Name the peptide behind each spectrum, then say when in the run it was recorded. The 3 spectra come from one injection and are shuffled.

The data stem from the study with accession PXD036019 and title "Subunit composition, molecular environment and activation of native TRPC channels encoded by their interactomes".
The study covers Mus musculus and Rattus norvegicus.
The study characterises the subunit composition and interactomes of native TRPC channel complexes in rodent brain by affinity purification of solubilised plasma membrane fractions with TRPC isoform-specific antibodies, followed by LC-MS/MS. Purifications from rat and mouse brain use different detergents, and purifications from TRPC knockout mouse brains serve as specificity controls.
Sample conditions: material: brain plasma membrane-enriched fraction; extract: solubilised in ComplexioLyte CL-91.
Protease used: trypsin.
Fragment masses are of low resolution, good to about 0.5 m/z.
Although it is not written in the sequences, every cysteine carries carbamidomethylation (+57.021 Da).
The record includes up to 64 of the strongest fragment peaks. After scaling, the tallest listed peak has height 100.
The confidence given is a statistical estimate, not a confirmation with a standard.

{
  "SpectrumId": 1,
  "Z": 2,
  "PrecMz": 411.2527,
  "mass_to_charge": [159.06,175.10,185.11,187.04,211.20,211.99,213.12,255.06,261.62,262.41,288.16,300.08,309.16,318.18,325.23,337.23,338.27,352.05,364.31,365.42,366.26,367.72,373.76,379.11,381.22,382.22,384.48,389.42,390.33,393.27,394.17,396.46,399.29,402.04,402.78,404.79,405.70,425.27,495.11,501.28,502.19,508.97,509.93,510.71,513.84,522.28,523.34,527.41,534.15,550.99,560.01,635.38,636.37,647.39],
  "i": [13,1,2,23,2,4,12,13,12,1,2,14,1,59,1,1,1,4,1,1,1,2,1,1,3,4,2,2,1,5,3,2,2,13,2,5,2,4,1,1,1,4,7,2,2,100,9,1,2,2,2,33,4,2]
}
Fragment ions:
mz,ion
288.16,y2
425.27,y3
522.28,y4
261.62,y4 2+
635.38,y5
318.18,y5 2+
187.04,b2
300.08,b3
534.15,b5
647.39,b6
159.06,a2
402.04,precursor-H2O 2+
523.34,y4 iso1
636.37,y5 iso1
Plausible peptides:
  VSLPHLR 0.98
RT: 43.3 min

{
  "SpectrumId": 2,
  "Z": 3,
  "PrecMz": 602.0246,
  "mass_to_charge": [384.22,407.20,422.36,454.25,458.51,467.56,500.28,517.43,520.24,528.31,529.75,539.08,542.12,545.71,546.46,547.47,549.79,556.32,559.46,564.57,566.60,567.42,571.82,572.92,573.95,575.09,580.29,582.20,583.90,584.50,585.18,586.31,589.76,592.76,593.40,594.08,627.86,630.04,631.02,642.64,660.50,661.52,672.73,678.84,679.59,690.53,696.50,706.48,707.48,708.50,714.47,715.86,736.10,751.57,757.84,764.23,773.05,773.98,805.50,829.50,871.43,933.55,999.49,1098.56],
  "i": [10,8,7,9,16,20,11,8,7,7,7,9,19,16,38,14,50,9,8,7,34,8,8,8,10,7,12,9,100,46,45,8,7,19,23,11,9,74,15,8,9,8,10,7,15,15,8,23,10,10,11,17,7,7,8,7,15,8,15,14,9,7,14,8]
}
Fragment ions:
mz,ion
407.20,y3
520.24,y4
706.48,y6
805.50,y7
933.55,y8
467.56,y8 2+
630.04,y11 2+
679.59,y12 2+
736.10,y13 2+
546.46,b5
871.43,b8
999.49,b9
500.28,b9 2+
1098.56,b10
549.79,b10 2+
773.05,b14 2+
829.50,b15 2+
528.31,b5-H2O
690.53,b13-H2O 2+
547.47,b5 iso1
707.48,y6 iso1
Plausible peptides:
  YGILVDPIQVVSLFLK 0.99
RT: 79.0 min

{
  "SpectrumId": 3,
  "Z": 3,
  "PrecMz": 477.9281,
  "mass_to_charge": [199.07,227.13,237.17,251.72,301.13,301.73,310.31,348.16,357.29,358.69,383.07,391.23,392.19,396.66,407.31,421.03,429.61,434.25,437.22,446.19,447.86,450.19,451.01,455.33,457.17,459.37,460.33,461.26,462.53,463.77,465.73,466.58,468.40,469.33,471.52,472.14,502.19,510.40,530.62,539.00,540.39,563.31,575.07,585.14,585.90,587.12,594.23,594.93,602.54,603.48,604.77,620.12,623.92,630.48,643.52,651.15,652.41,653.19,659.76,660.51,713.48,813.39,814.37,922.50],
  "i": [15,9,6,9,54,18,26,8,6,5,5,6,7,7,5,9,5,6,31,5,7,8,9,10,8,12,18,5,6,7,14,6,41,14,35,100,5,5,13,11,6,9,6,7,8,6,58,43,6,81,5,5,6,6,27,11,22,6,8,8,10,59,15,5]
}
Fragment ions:
mz,ion
310.31,y5 2+
510.40,y8 2+
603.48,y10 2+
659.76,y11 2+
227.13,b2
813.39,b7
407.31,b7 2+
643.52,b11 2+
199.07,a2
472.14,precursor-H2O 3+
814.37,b7 iso1
Plausible peptides:
  LLGEREDVHVHK 0.99
RT: 35.9 min